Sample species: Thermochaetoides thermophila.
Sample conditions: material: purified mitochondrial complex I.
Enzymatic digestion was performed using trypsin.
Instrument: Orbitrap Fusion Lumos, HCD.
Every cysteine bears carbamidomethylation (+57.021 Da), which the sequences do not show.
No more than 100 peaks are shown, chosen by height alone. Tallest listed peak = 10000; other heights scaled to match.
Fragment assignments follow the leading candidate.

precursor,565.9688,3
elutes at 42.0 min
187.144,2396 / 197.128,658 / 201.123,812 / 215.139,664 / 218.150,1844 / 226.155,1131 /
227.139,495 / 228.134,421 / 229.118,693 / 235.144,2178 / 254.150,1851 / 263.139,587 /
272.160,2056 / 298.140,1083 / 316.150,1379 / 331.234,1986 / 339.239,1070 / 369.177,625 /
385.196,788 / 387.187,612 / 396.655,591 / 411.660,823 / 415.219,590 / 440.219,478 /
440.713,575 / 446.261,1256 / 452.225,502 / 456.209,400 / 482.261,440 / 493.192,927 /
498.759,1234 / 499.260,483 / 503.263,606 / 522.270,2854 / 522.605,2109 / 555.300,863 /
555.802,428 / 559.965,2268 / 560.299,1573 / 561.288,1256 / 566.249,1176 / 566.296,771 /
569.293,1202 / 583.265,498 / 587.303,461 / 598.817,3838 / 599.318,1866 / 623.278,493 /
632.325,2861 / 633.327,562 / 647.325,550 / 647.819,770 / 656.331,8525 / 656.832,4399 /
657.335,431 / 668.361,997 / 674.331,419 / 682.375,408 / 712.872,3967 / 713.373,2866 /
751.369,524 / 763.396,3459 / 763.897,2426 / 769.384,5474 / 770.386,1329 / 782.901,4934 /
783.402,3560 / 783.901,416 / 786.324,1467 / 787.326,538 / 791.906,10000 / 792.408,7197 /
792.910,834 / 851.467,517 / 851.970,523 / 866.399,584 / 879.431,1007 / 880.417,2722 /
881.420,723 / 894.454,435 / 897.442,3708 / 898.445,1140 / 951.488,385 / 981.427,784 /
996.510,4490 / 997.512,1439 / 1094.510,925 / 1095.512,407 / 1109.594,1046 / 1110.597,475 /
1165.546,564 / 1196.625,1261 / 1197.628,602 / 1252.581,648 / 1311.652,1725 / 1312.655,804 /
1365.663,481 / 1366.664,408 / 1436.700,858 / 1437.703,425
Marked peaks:
* 218.15 = y2
* 331.23 = y3
* 446.26 = y4
* 561.29 = y5
* 632.33 = y6
* 769.38 = y7
* 385.20 = y7^2
* 897.44 = y8
* 996.51 = y9
* 498.76 = y9^2
* 1109.59 = y10
* 555.30 = y10^2
* 1196.63 = y11
* 598.82 = y11^2
* 1311.65 = y12
* 656.33 = y12^2
* 712.87 = y13^2
* 763.40 = y14^2
* 791.91 = y15^2
* 272.16 = b3
* 587.30 = b6
* 1365.66 = b13
* 201.12 = y2-17
* 751.37 = y7-18
* 879.43 = y8-18
* 880.42 = y8-17
* 440.22 = y8-18^2
* 440.71 = y8-17^2
* 647.33 = y12-18^2
* 647.82 = y12-17^2
* 782.90 = y15-18^2
* 254.15 = b3-18
* 482.26 = b5-18
* 569.29 = b6-18
* 682.38 = b7-18
* 674.33 = b13-18^2
* 559.97 = prec-18^3
* 187.14 = int TL-28
* 197.13 = int TL-18
* 215.14 = int TL
* 228.13 = int VQ
* 229.12 = int LD
* 298.14 = int LDS-18
* 316.15 = int LDS
* 387.19 = int GTLD
* 415.22 = int DSLV
* 499.26 = y9^2 13C
* 555.80 = y10^2 13C
* 560.30 = prec-18^3 13C
* 599.32 = y11^2 13C
* 633.33 = y6 13C
* 656.83 = y12^2 13C
* 657.34 = y12^2 13C2
* 713.37 = y13^2 13C
* 763.90 = y14^2 13C
* 770.39 = y7 13C
* 783.40 = y15-18^2 13C
* 783.90 = y15-18^2 13C2
* 792.41 = y15^2 13C
* 792.91 = y15^2 13C2
* 881.42 = y8-17 13C
* 898.45 = y8 13C
* 997.51 = y9 13C
* 1110.60 = y10 13C
* 1197.63 = y11 13C
* 1312.66 = y12 13C
* 1366.66 = b13 13C
Possible sequences:
1) IGTLDSLVQHADDLAK: 99%
Bond coverage: 14 of 15
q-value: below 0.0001
From protein: V-type proton ATPase subunit C (CTHT_0059350, G0SEQ7)
Location: 45-60
Observed mass: 1694.885 Da
Order not shown by the fragments: A15-K16